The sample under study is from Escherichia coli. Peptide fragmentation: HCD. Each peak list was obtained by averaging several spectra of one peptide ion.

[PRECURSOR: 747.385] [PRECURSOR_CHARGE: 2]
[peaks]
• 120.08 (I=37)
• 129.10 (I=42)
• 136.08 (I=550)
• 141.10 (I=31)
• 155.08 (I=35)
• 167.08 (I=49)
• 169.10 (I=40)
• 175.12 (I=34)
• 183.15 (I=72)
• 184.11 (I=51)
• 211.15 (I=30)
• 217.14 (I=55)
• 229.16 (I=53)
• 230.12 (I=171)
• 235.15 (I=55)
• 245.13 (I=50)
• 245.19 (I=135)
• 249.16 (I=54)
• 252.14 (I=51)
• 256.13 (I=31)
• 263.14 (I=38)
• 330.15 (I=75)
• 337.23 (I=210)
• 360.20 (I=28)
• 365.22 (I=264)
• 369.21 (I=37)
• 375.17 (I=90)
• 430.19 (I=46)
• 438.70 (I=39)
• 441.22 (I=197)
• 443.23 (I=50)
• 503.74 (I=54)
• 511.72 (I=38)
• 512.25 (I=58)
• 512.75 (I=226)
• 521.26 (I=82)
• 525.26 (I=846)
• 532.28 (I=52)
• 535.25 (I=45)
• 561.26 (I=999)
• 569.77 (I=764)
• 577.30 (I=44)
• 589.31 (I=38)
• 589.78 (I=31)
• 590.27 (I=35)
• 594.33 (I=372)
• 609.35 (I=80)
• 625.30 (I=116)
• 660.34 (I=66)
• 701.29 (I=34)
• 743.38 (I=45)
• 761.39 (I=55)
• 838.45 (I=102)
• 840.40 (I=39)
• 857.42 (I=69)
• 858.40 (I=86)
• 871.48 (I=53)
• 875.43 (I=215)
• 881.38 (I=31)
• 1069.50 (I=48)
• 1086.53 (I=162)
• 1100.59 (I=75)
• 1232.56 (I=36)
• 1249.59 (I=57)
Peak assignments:
m/z 245.19: y2
m/z 169.10: b2
m/z 256.13: b3
m/z 369.21: b4
m/z 532.28: b5
m/z 660.34: b6
m/z 761.39: b7
m/z 875.43: b8
m/z 1086.53: b10
m/z 1249.59: b11
m/z 743.38: b7-H2O
m/z 857.42: b8-H2O
m/z 858.40: b8-NH3
m/z 1069.50: b10-NH3
m/z 1232.56: b11-NH3
m/z 141.10: a2
m/z 375.17: internal PNY
m/z 441.22: internal QTNP
m/z 589.31: internal PSLYQ
m/z 136.08: immonium Y
Candidate peptides:
- APSLYQTNPNYIL	almost certain
Modified residues: none; Matched intensity: 26%; Protein match: Ferrienterobactin receptor (fepA, P05825); Position in protein: 490-502